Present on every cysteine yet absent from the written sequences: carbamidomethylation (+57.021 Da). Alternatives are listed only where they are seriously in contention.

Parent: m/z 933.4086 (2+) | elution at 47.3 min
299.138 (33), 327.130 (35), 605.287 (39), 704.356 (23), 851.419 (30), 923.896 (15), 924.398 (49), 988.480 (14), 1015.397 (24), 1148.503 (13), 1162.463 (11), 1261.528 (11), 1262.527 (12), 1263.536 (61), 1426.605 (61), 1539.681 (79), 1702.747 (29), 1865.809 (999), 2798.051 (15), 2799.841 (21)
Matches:
#1 YYLYDCHFVNQESK: very strong, 99%
Modified residues: only the fixed ones
Chemical formula: C85H116N20O26S
Calculated monoisotopic mass: 1864.8090 Da
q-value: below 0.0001
Observed mass: 1864.803 Da
Ions assigned: 605.287 is y5, 704.356 is y6, 851.419 is y7, 988.480 is y8, 1148.503 is y9, 1263.536 is y10, 1426.605 is y11, 1539.681 is y12, 1702.747 is y13, 327.130 is b2, 1015.397 is b7, 1162.463 is b8, 1261.528 is b9, 299.138 is a2, 924.398 is prec-H2O(2+), 1865.809 is prec, 1262.527 is b9 iso1

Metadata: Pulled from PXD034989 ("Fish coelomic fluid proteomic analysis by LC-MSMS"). For digestion, trypsin was used. Spectra from timsTOF Pro.